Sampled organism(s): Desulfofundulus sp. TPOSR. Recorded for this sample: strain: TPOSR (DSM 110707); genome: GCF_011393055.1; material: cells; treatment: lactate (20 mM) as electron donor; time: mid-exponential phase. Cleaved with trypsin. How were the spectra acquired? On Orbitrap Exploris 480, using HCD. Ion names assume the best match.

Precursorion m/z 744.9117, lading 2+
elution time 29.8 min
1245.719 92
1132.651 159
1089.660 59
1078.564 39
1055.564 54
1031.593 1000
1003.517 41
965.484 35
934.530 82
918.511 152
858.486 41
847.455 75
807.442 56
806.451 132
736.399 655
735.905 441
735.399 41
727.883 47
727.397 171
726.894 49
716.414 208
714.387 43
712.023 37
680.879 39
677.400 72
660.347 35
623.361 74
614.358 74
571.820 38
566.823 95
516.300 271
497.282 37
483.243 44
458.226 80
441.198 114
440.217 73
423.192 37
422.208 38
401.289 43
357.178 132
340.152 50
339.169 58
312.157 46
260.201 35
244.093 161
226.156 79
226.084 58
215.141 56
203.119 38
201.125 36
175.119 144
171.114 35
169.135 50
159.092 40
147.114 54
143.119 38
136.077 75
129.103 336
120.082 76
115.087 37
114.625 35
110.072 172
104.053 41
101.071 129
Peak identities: 175.12 y1; 401.29 y3; 677.40 y5; 806.45 y6; 934.53 y7; 1031.59 y8; 516.30 y8++; 1132.65 y9; 566.82 y9++; 1245.72 y10; 623.36 y10++; 680.88 y11++; 244.09 b2; 357.18 b3; 458.23 b4; 614.36 y10-H2O++; 226.08 b2-H2O; 339.17 b3-H2O; 340.15 b3-NH3; 440.22 b4-H2O; 441.20 b4-NH3; 101.07 a1; 735.91 parent-H2O++; 736.40 parent-NH3++; 215.14 int. LT; 226.16 int. PK; 120.08 Imm-F
Possible identities: {"QDLTPKEFELLR": "near certain, 99%"}
Chemical formula: C67H109N17O21
Calculated monoisotopic mass: 1487.7984 Da
Matched intensity: 64%
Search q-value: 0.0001
Precursor neutral mass: 1487.809 Da